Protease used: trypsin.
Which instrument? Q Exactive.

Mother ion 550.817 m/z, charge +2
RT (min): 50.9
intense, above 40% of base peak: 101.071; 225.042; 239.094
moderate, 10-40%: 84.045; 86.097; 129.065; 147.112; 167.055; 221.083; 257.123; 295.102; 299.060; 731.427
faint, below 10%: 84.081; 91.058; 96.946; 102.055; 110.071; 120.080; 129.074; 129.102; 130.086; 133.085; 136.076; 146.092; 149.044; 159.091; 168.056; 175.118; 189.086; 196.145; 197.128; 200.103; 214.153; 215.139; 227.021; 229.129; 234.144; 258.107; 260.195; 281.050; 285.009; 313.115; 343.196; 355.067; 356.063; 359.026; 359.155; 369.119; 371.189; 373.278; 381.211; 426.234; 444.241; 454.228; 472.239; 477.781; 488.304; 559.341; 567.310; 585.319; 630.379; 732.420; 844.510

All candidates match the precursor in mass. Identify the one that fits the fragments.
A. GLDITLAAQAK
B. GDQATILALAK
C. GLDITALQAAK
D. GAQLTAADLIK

Choice D, GAQLTAADLIK.

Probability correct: 99%
Matched peaks: 84.045 = Imm-Q-NH3 | 84.081 = Imm-K-NH3 | 86.097 = Imm-L/I | 101.071 = a2 | 129.065 = b2 | 129.102 = y1-H2O | 130.086 = y1-NH3 | 147.112 = y1 | 229.129 = a3 | 257.123 = b3 | 258.107 = int(AAD) | 260.195 = y2 | 343.196 = int(QLT) | 359.155 = int(TAAD) | 371.189 = int(AADL) | 373.278 = y3 | 454.228 = b5-NH3 | 477.781 = y9-H2O²⁺ | 488.304 = y4 | 559.341 = y5 | 630.379 = y6 | 731.427 = y7 | 844.510 = y8